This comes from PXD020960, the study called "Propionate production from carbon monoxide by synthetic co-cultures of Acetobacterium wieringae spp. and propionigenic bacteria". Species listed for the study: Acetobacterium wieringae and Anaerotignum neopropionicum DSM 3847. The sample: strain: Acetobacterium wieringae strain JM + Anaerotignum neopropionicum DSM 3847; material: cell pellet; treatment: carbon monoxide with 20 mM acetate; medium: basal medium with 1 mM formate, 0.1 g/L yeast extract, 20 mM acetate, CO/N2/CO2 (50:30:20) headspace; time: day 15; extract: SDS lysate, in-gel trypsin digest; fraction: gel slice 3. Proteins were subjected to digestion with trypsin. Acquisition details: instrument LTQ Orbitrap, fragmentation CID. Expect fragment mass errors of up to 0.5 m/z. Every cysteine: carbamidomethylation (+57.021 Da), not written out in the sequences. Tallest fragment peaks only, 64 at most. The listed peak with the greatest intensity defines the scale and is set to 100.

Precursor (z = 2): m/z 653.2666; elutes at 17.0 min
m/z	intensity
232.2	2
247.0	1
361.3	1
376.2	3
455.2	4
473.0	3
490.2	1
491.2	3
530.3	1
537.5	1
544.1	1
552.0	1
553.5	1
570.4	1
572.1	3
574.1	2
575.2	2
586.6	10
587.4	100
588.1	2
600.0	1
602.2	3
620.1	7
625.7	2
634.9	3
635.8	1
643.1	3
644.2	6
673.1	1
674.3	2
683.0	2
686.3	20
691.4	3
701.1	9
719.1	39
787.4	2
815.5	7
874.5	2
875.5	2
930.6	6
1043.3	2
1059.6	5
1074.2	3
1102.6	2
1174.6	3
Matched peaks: {"y2": 232.2, "y3": 361.3, "y5": 587.4, "y6": 686.3, "y7": 815.5, "y8": 930.6, "y9": 1059.6, "y10": 1174.6, "b3": 376.2, "b4": 491.2, "b5": 620.1, "b6": 719.1, "b5-18": 602.2, "b6-18": 701.1, "a6": 691.4}
Putative peptide: MDEDEVPEEGR - firm
Mods: none
Molecular formula: C51H80N14O24S
Matched intensity: 75%
From protein: Capsid protein (CLNEO_07230, A0A136WGA8)
Taxon: Anaerotignum neopropionicum
Observed mass: 1304.519 Da
Stretches of unproven order: P7-E8, G10-R11